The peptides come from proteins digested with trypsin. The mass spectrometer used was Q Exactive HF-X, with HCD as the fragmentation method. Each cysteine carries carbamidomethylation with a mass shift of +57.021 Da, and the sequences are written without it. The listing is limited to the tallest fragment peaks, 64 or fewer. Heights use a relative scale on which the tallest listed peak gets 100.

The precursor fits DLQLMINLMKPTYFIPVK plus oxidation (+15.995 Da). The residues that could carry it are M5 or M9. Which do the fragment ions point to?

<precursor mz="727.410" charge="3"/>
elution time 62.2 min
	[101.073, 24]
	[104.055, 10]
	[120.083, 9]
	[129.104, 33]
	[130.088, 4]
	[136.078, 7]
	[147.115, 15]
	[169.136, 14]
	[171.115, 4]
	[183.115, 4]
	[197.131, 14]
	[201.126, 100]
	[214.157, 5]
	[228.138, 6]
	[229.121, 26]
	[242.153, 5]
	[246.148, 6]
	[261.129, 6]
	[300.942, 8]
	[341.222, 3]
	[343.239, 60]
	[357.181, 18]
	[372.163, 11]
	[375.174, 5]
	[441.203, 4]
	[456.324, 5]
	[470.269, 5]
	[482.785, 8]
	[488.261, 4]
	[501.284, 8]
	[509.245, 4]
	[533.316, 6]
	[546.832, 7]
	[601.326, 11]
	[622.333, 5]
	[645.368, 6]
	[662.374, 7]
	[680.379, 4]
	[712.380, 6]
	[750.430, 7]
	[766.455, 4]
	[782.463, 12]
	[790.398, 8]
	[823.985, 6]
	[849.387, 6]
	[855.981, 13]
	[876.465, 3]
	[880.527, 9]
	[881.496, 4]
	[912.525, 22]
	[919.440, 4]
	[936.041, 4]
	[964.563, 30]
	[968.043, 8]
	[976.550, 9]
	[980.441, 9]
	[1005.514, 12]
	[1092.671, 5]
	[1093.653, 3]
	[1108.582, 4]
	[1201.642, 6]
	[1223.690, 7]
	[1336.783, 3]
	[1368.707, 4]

The residue carrying it is M5: DLQLM(+15.99)INLMKPTYFIPVK. Ion(s) y13 2+ at 782.463 and y11 at 1336.783: match for M5, no match for M9.

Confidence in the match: 0.99
Annotated peaks: {"147.12": "y1", "343.24": "y3", "456.32": "y4", "766.46": "y6", "964.56": "y8", "482.79": "y8 2+", "546.83": "y9 2+", "1336.78": "y11", "782.46": "y13 2+", "855.98": "y14 2+", "912.53": "y15 2+", "976.55": "y16 2+", "229.12": "b2", "357.18": "b3", "470.27": "b4", "129.10": "y1-H2O", "130.09": "y1-NH3", "823.99": "y14-CH4SO 2+", "880.53": "y15-CH4SO 2+", "968.04": "y16-NH3 2+", "712.38": "b6-H2O", "201.13": "a2", "169.14": "int. PV-CO", "197.13": "int. PV", "214.16": "int. LQ-CO", "228.14": "int. IN", "242.15": "int. LQ", "261.13": "int. LM(+15.99)", "341.22": "int. INL", "375.17": "int. M(+15.99)IN", "488.26": "int. LM(+15.99)IN", "509.25": "int. PTYF", "622.33": "int. PTYFI", "101.07": "immonium Q", "104.06": "immonium M", "120.08": "immonium F", "136.08": "immonium Y"}